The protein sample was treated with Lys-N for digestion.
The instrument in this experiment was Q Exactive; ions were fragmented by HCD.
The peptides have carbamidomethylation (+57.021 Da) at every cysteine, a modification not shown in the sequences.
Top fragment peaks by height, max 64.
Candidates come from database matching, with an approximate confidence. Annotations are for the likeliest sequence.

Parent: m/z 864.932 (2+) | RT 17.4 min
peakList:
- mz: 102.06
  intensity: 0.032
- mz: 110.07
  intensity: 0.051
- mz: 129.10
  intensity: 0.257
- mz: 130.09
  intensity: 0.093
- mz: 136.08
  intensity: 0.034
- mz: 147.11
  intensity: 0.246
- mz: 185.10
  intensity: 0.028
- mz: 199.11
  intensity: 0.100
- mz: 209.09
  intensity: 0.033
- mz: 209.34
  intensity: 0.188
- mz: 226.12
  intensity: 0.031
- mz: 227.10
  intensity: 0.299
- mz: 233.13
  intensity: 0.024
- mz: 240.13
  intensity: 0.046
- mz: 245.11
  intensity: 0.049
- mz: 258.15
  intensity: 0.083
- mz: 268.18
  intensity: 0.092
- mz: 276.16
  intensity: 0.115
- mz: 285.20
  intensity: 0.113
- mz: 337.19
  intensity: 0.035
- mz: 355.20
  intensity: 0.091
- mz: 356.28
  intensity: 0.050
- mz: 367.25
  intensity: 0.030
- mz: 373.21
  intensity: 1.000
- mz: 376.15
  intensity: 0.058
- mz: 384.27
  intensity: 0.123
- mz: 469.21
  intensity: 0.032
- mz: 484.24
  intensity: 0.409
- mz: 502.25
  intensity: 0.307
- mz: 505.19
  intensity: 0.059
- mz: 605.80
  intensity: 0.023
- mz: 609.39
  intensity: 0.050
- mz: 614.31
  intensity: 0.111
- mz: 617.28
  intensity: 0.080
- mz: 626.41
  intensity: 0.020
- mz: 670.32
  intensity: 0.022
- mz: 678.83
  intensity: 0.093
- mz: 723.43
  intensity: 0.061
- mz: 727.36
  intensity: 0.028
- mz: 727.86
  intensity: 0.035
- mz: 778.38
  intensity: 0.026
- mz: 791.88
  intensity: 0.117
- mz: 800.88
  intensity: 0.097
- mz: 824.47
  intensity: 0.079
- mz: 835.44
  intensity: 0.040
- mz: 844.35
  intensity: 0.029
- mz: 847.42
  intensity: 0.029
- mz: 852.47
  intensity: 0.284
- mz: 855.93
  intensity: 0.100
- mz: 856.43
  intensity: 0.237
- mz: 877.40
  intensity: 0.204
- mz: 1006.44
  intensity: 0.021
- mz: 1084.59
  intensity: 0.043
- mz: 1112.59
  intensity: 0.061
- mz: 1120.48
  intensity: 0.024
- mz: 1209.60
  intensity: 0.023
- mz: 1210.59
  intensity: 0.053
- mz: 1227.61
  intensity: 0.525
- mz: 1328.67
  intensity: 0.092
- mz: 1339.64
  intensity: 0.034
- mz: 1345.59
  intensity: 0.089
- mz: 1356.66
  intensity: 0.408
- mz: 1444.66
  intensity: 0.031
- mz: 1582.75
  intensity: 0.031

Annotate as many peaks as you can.
147.11: y1+ +K; 276.16: y2+ +E; 373.21: y3+ +P; 502.25: y4+ +E; 617.28: y5+ +D; 877.40: y7+ +PY; 1006.44: y8+ +E; 1120.48: y9+ +N; 1345.59: y11+ +PQ; 1444.66: y12+ +V; 800.88: y13++ +R; 285.20: b2+ +KR; 384.27: b3+ +V; 609.39: b5+ +PQ; 723.43: b6+ +N; 852.47: b7+ +E; 1112.59: b9+ +PY; 1227.61: b10+ +D; 614.31: b10++; 1356.66: b11+ +E; 678.83: b11++; 727.36: b12++ +P; 1582.75: b13+ +E; 791.88: b13++; 129.10: y1-H2O+; 130.09: y1-NH3+; 258.15: y2-H2O+; 355.20: y3-H2O+; 484.24: y4-H2O+; 268.18: b2-NH3+; 367.25: b3-NH3+; 835.44: b7-NH3+; 1209.60: b10-H2O+; 1210.59: b10-NH3+; 605.80: b10-NH3++; 1339.64: b11-NH3+; 670.32: b11-NH3++; 356.28: a3+; 824.47: a7+; 1084.59: a9+; 1328.67: a11+; 855.93: parent-H2O++; 856.43: parent-NH3++; 199.11: int(EP-CO); 209.09: int(EP-H2O); 226.12: int(PQ); 227.10: int(EP); 376.15: int(PYD); 469.21: int(PQNE); 505.19: int(EPYD); 102.06: imm. E; 136.08: imm. Y; 727.86: b12++ isotope

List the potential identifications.
1. KRVPQNEPYDEPEK [high, 99%]

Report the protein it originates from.
Adhesion protein 2 (A0A411ACY6), residues 1975 to 1988; number of other genes with the same peptide: 5.